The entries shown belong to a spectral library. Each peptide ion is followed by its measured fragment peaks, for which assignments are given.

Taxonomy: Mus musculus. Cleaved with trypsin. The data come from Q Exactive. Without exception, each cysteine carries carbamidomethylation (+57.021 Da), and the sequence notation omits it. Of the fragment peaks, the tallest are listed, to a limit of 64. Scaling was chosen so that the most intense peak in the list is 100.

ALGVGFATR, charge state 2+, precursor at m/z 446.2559
102.055 7
104.053 4
110.072 6
112.087 4 imm(R-NH3)
115.087 11
116.071 4
120.081 46 imm(F)
129.102 34 internal GV-CO
130.087 5
136.076 12
147.113 6
149.045 8
157.098 7 internal GV
157.133 100 a2
158.092 11 y1-NH3
167.055 21
171.113 3 internal LG
173.092 4 internal AT
175.119 33 y1
177.102 6 internal GF-CO
181.097 4
185.128 39 b2
186.092 6
193.097 4
198.124 6
199.180 14
204.102 4
205.097 6 internal GF
214.119 5 internal GVG
215.139 7
225.042 7
226.118 12
231.113 20
242.150 28 b3
243.134 3
249.123 27
259.140 14 y2-NH3
276.134 4 internal GFA
276.166 10 y2
278.153 4
298.175 5
299.172 9
307.684 15
312.172 3
313.223 4
330.177 9 y3-NH3
333.192 3
342.995 4
347.202 8 y3
349.189 5
359.028 46
361.026 10
387.222 3
389.250 17
494.271 10 y4
500.283 7
517.311 22
551.293 62 y5
614.362 34
650.361 10 y6
664.371 6
672.344 3
690.354 4 y7-NH3
707.383 85 y7
Certainty: 99%

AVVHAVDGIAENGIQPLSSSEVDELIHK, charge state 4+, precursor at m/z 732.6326
101.071 44 imm(Q)
102.055 49 imm(E)
110.072 100 imm(H)
120.081 40
129.066 13
129.102 29 y1-H2O
130.086 18 y1-NH3
136.076 37
143.118 41 a2
147.113 22 y1
156.076 14
159.091 12
171.113 24 b2
172.071 22 internal NG
173.092 13 internal AE-CO
173.128 15 internal LS-CO
175.119 14
183.149 53 internal PL-CO
200.139 7
201.087 23 internal AE
201.123 13 internal LS
211.144 24 internal PL
214.118 26
226.081 14 internal EN-H2O
240.134 16
242.149 13 internal IQ
244.092 11 internal EN
251.150 11 internal IH
266.162 32 y2-H2O
283.103 17
284.172 67 y2
285.155 18 internal NGI
351.167 19
369.176 12
379.247 12 y3-H2O
397.254 18 y3
407.241 44 b4
418.243 7 y7-H2O²⁺
432.179 12
440.213 13
478.278 48 b5
577.348 22 b6
588.308 15
617.311 7 b13²⁺
639.384 14 y5
692.375 26 b7
727.382 30 y13²⁺
749.394 83 b8
754.412 25 y6
782.404 33 y14-H2O²⁺
834.475 20
853.477 13 y7
862.481 53 b9
933.513 34 b10
982.518 7 y8
1057.488 12
1069.545 15 y9
1104.522 11
1156.575 12 y10
1157.570 15 y10 M+1
1233.624 21 b13
1243.623 26 y11
1244.609 18
1453.753 32 y13
Certainty: 99%

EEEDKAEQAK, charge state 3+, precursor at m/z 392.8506
101.071 16 imm(Q)
101.108 3 imm(K)
102.055 58 a1
110.072 6
129.066 16
129.102 100 y1-H2O
130.050 7
130.086 26 y1-NH3
143.118 5
147.113 30 y1
149.023 22
155.082 3
155.118 3
158.092 5
167.081 19
173.093 3
175.119 9
182.092 4
195.077 35
199.071 2
200.139 4 y2-H2O
201.087 4
209.092 5
213.087 20
218.150 17 y2
223.071 3
226.119 12
231.098 7 a2
240.098 8
241.082 17 b2-H2O
244.129 5
258.108 4
262.151 3
311.133 4 internal AEQ-H2O
324.119 3
328.198 7 y3-H2O
329.145 7 internal AEQ
329.182 19 y3-NH3
337.150 4
337.694 3 y6²⁺
341.146 6
346.210 7 y3
349.184 8
355.160 2
386.699 3 y7-NH3²⁺
395.207 5 y7²⁺
408.190 6
426.198 9
440.215 5
442.211 4
444.206 2 internal EDKA
450.725 10 y8-H2O²⁺
457.242 10 y4-H2O
460.213 7
466.194 4
475.253 9 y4
477.242 6
515.246 4 y9-H2O²⁺
537.230 5
546.288 27 y5
555.240 8
572.269 4
666.277 4
684.286 4 b6-H2O
Certainty: 99%

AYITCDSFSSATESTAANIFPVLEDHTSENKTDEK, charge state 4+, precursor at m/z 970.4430
102.056 17 imm(E)
110.071 10 imm(H)
119.081 10
120.081 42 imm(F)
129.102 14 y1-H2O
136.076 52 imm(Y)
143.081 5 internal AA
145.097 6 internal AT-CO
147.112 12 y1
153.066 5
155.082 9 internal AT-H2O
169.133 17 internal PV-CO
171.076 13
173.092 12 internal AT
186.088 32 internal AN
187.143 9 internal IT-CO
197.128 24 internal PV
200.139 26 internal NI-CO
207.113 79 a2
213.085 9 internal TE-H2O
215.140 17 internal IT
217.133 5 internal FP-CO
228.134 16 internal NI
231.098 11 internal TE
235.107 100 b2
242.113 15
245.128 10 internal FP
257.124 17 internal AAN
258.145 12 y2-H2O
262.085 9 internal TC
276.064 11 internal CD
276.155 16 y2
299.171 20 internal ANI
300.119 5
342.211 9
348.192 19 b3
370.208 11 internal AANI
377.113 5 internal TCD
391.180 5 y3
432.273 9
449.239 11 b4
476.207 5
492.228 13 y4
554.282 11 internal PVLED
620.324 5 y5
724.290 4 b6
734.362 9 y6
773.350 5 y13²⁺
862.407 11 y15-H2O²⁺
862.907 14 y15-NH3²⁺
871.402 30 y15²⁺
871.917 43
936.441 14 y16-NH3²⁺
944.947 29 y16²⁺
950.439 14 y8
1051.477 10 y9
1094.019 6 y19²⁺
1188.546 23 y10
1286.525 5 b12-H2O
1432.606 10 y12
1467.672 9
1545.695 11 y13
1614.755 5
1741.826 31 y15
Certainty: 99%